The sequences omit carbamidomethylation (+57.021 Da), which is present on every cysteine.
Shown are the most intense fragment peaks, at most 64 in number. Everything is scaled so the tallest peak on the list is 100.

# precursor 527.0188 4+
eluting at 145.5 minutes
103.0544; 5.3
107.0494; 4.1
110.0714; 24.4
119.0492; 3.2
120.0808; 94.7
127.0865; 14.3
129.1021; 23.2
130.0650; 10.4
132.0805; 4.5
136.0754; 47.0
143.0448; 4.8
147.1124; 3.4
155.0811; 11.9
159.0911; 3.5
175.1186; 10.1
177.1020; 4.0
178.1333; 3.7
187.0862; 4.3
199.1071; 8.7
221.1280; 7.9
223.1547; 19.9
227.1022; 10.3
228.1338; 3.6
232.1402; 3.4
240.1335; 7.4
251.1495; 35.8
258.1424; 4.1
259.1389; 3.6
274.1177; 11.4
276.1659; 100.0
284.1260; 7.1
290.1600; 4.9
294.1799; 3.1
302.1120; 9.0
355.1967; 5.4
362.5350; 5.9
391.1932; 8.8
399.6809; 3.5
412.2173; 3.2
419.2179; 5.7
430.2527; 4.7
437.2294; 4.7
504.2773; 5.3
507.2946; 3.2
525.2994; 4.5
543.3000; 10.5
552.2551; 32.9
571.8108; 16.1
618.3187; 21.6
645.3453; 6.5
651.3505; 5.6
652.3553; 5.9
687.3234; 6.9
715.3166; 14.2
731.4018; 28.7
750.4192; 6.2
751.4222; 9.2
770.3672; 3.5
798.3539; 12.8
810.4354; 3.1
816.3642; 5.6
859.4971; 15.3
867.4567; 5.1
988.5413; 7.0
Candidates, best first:
1) HLWDYTFGPEKLNIDTR 0.99
Modified residues: none
Bonds covered: 15 of 16
From protein: Actin-related protein 2 (ACTR2, P61160)
Organism: Homo sapiens
Residues whose order the peaks leave open: H1-L2
Marked peaks:
103.0544; 5.3 [?]
107.0494; 4.1 [?]
110.0714; 24.4 [imm(H)]
119.0492; 3.2 [?]
120.0808; 94.7 [imm(F)]
127.0865; 14.3 [internal GP-CO]
129.1021; 23.2 [?]
130.0650; 10.4 [?]
132.0805; 4.5 [?]
136.0754; 47.0 [imm(Y)]
143.0448; 4.8 [?]
147.1124; 3.4 [?]
155.0811; 11.9 [internal GP]
159.0911; 3.5 [imm(W)]
175.1186; 10.1 [y(1)]
177.1020; 4.0 [?]
178.1333; 3.7 [?]
187.0862; 4.3 [?]
199.1071; 8.7 [internal PE-CO]
221.1280; 7.9 [?]
223.1547; 19.9 [a(2)]
227.1022; 10.3 [internal PE]
228.1338; 3.6 [internal LN]
232.1402; 3.4 [?]
240.1335; 7.4 [internal EK-H2O]
251.1495; 35.8 [b(2)]
258.1424; 4.1 [internal EK]
259.1389; 3.6 [y(2)-NH3]
274.1177; 11.4 [internal WD-CO]
276.1659; 100.0 [y(2)]
284.1260; 7.1 [internal GPE]
290.1600; 4.9 [?]
294.1799; 3.1 [?]
302.1120; 9.0 [internal WD]
355.1967; 5.4 [internal PEK]
362.5350; 5.9 [y(9)+++]
391.1932; 8.8 [y(3)]
399.6809; 3.5 [b(6)-H2O++]
412.2173; 3.2 [internal GPEK]
419.2179; 5.7 [b(3)-H2O]
430.2527; 4.7 [y(7)++]
437.2294; 4.7 [b(3)]
504.2773; 5.3 [y(4)]
507.2946; 3.2 [?]
525.2994; 4.5 [?]
543.3000; 10.5 [y(9)++]
552.2551; 32.9 [b(4)]
571.8108; 16.1 [y(10)++]
618.3187; 21.6 [y(5)]
645.3453; 6.5 [y(11)++]
651.3505; 5.6 [?]
652.3553; 5.9 [?]
687.3234; 6.9 [a(5)]
715.3166; 14.2 [b(5)]
731.4018; 28.7 [y(6)]
750.4192; 6.2 [?]
751.4222; 9.2 [?]
770.3672; 3.5 [?]
798.3539; 12.8 [b(6)-H2O]
810.4354; 3.1 [?]
816.3642; 5.6 [b(6)]
859.4971; 15.3 [y(7)]
867.4567; 5.1 [?]
988.5413; 7.0 [y(8)]

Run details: Organism: Homo sapiens. Conditions of this sample: material: peripheral blood mononuclear cells; treatment: untreated control; extract: nuclear proteins; method: Q Exactive LC-MS/MS. Proteins were digested with trypsin. Precursor fragmentation: HCD.